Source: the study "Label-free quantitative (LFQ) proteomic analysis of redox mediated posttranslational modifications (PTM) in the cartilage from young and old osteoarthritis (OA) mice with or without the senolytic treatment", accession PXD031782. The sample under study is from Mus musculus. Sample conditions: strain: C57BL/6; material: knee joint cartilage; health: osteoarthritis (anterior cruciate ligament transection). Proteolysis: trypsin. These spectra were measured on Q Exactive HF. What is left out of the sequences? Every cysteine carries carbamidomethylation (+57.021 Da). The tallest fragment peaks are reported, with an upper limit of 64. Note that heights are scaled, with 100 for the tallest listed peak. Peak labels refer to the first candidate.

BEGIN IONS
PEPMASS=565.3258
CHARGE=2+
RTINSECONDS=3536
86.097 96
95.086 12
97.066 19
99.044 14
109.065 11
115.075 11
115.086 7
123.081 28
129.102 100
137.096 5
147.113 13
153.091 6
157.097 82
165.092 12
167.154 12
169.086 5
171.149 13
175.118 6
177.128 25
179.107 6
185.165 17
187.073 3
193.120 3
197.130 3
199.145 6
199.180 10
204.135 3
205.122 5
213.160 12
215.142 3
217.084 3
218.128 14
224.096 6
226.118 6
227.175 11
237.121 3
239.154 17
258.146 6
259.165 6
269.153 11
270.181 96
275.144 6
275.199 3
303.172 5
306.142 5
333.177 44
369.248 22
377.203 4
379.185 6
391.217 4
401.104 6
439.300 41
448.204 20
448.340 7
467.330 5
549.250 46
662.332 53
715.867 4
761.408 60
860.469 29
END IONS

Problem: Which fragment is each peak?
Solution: a1 129.102, b2 270.181, imm. L/I 86.097, b1 157.097, y7 761.408, y6 662.332, y5 549.250, y3 333.177, y8 860.469, b3 369.248, y4 448.204, internal LV-CO 185.165, internal VV-CO 171.149, y1 147.113, internal LV 213.160, y2-H2O 258.146, internal VV 199.145, internal TD 217.084, internal GE 187.073

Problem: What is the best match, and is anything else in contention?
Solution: (+43.01)-ILVVITDGEK 90%

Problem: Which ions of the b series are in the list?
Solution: b1, b2 and b3.

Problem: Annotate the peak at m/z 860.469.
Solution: At m/z 860.469 the ion is y8, which denotes the last 8 residues (VVITDGEK), charge 1+.

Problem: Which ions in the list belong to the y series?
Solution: y1, y3, y4, y5, y6, y7 and y8.

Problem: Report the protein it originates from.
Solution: Integrin alpha-M (Itgam, P05555), residues 252 to 261 (shared; other genes: 6).